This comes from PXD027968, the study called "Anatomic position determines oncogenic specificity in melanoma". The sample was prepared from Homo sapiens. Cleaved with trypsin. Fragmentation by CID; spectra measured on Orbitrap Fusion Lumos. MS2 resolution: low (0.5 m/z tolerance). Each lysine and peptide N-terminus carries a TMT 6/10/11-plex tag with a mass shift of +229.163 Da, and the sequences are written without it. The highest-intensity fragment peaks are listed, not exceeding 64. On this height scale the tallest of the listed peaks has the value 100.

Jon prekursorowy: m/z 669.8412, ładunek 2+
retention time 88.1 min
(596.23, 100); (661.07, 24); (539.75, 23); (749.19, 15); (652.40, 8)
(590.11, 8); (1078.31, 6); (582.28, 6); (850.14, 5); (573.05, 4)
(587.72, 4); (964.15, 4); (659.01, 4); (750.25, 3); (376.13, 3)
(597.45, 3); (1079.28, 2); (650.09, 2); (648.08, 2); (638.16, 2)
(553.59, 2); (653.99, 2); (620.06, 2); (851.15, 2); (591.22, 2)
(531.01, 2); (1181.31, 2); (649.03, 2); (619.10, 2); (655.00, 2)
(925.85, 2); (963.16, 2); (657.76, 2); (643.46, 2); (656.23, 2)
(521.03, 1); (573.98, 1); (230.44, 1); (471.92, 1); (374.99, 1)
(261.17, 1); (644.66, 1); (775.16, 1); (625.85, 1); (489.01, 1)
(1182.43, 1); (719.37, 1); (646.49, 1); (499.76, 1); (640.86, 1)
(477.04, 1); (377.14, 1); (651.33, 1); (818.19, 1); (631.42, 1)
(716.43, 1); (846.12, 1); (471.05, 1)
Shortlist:
1. YQEVTNNLE (high)
PTMs: only the fixed ones; Molecular formula: C55[13C]4H92N13[15N]O21; Share of listed intensity explained: 19%; Bond coverage: 5 of 8; Protein: Caprin-1 (CAPRIN1, Q14444); Position in protein: 99-107; Organism: Homo sapiens; Cleavage: one end was not made by the enzyme; Order not fixed by the main ion series: Y1-E3, L8-E9
Ion assignments: 749.19 (b(4)); 590.11 (y(5)); 1078.31 (b(7)); 850.14 (b(5)); 573.05 (y(5)-NH3); 964.15 (b(6)); 750.25 (b(4) isotope); 1079.28 (b(7) isotope); 650.09 (b(3)); 851.15 (b(5) isotope); 591.22 (y(5) isotope); 573.98 (y(5)-NH3 isotope)